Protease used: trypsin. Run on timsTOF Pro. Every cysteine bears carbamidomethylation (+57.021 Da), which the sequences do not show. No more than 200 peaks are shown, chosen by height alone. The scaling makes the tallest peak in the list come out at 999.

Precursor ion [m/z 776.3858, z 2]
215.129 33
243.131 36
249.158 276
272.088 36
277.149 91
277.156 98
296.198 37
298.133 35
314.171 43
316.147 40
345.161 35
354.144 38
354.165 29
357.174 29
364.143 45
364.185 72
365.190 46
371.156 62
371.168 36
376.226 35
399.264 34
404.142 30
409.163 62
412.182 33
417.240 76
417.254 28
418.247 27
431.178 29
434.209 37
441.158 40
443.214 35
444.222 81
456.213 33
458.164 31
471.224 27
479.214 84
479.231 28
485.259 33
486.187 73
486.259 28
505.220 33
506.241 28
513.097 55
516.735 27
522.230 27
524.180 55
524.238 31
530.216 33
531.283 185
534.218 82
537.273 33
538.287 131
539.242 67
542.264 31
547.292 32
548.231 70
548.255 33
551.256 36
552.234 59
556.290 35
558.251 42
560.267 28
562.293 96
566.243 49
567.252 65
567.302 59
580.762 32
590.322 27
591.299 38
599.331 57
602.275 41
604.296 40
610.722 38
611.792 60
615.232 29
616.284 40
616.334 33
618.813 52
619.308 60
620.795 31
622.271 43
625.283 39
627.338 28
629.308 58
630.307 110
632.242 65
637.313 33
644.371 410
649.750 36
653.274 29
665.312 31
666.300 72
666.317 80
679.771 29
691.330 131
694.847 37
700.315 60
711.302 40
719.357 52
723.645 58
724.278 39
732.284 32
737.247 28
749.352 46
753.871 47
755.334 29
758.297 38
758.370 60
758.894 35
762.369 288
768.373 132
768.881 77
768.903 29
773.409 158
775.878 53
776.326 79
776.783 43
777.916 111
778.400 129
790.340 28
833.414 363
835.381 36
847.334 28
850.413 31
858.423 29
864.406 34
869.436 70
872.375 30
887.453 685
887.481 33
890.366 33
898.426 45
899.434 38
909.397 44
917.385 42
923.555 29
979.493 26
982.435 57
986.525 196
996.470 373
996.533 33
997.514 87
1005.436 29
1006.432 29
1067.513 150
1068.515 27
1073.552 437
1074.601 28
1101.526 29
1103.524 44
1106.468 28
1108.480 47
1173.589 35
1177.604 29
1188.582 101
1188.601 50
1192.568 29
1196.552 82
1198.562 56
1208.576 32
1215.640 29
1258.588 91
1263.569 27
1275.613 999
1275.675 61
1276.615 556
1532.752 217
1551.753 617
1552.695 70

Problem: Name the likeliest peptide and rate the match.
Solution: YISDSVNELNLER - 99%

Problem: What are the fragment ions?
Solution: y3 = 417.240; y4 = 531.283; y5 = 644.371; y6 = 773.409; y7 = 887.453; y8 = 986.525; y9 = 1073.552; y9^2 = 537.273; y10 = 1188.582; y11 = 1275.613; y12^2 = 694.847; b2 = 277.156; b3 = 364.185; b4 = 479.214; b5 = 566.243; b6 = 665.312; y5-NH3 = 627.338; y7-H2O = 869.436; y8-NH3^2 = 485.259; y11-NH3 = 1258.588; y11-H2O^2 = 629.308; b5-H2O = 548.231; a2 = 249.158; a6 = 637.313; p = 1551.753; internal-EL = 243.131; internal-ISD = 316.147; internal-NEL = 357.174; y3 isotope = 418.247; y11 isotope = 1276.615

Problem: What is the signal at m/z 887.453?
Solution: The peak at m/z 887.453 is y7: the last 7 residues (NELNLER), charge 1+.

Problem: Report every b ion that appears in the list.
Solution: b2, b3, b4, b5 and b6.

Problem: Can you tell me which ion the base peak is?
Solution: m/z 1275.613 represents y11, namely the last 11 residues (SDSVNELNLER), charge 1+.